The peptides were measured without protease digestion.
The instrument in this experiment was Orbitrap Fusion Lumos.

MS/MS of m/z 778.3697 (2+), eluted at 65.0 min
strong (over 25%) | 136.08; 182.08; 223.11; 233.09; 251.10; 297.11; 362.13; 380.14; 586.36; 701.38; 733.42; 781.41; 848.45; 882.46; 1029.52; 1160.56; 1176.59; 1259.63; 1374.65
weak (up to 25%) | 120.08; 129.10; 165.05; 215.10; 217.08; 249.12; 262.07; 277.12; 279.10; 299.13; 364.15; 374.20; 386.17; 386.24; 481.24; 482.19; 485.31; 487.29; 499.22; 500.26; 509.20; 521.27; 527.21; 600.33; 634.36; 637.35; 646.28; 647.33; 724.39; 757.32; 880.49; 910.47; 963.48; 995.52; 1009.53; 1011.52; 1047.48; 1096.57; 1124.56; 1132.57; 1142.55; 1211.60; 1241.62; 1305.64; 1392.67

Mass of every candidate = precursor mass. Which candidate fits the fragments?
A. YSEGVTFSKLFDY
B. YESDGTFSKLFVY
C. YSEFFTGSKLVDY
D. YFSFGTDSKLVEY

Option C: YSEFFTGSKLVDY. Matched b and y ions by option: 9 for A, 5 for B, 17 for C and 4 for D.

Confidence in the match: almost certain, 99%
What each peak is: imm F = 120.08 | imm Y = 136.08 | y(1) = 182.08 | VD internal = 215.10 | SE internal = 217.08 | a(2) = 223.11 | b(2)-18 = 233.09 | FT internal = 249.12 | b(2) = 251.10 | EF internal = 277.12 | y(2)-18 = 279.10 | y(2) = 297.11 | b(3)-18 = 362.13 | SEF internal = 364.15 | TGSK internal = 374.20 | b(3) = 380.14 | GSKL internal = 386.24 | a(4) = 499.22 | b(4)-18 = 509.20 | b(4) = 527.21 | y(5) = 637.35 | y(6) = 724.39 | b(6)-18 = 757.32 | y(7) = 781.41 | y(8) = 882.46 | y(9)-18 = 1011.52 | y(9) = 1029.52 | b(9) = 1047.48 | a(10) = 1132.57 | b(10)-18 = 1142.55 | b(10) = 1160.56 | y(10) = 1176.59 | b(11)-18 = 1241.62 | b(11) = 1259.63 | y(11) = 1305.64 | b(12) = 1374.65 | y(12) = 1392.67